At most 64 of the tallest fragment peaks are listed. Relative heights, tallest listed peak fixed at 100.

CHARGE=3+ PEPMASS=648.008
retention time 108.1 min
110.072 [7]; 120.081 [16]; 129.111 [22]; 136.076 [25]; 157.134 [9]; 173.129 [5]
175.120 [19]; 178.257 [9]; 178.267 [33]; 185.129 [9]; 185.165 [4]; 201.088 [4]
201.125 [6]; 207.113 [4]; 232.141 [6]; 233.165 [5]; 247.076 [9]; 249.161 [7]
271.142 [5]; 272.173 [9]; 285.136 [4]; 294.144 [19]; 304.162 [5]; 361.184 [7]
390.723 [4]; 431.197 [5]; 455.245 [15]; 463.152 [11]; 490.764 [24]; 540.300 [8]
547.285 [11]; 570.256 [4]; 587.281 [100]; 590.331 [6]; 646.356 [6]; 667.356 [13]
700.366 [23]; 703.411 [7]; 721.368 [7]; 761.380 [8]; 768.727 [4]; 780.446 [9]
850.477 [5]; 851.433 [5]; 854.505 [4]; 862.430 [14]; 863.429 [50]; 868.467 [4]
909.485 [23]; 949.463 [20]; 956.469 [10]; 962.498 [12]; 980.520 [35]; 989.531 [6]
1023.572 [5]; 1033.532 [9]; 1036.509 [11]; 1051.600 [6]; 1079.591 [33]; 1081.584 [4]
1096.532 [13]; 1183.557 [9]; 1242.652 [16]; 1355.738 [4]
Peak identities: 175.12 [y1], 232.14 [y2], 361.18 [y3], 587.28 [y5], 294.14 [y5^2], 700.37 [y6], 863.43 [y7], 962.50 [y8], 1033.53 [y9], 667.36 [b7], 780.45 [b8], 390.72 [b8^2], 909.49 [b9], 455.25 [b9^2], 980.52 [b10], 490.76 [b10^2], 1079.59 [b11], 540.30 [b11^2], 1242.65 [b12], 1355.74 [b13], 570.26 [y5-17], 285.14 [y5-18^2], 1051.60 [a11], 201.09 [int EA], 136.08 [Imm-Y]
Putative IDs:
- GAGRPVEIEAVYIPEEGR 0.99
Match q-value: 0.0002 | Source protein: Dual-specificity RNA methyltransferase RlmN (rlmN, Q2K3B1) | Protein positions: 113-130 | Order not fixed by the main ion series: G1-E7, P14-E15

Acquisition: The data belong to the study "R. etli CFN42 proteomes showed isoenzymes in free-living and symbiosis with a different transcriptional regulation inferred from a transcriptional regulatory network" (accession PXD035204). Organism: Rhizobium etli CFN 42. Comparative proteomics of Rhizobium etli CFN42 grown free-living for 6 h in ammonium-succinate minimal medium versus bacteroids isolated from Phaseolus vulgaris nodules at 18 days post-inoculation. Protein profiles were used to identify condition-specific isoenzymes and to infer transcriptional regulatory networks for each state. Enzyme: trypsin. Spectra were recorded on LTQ using HCD fragmentation.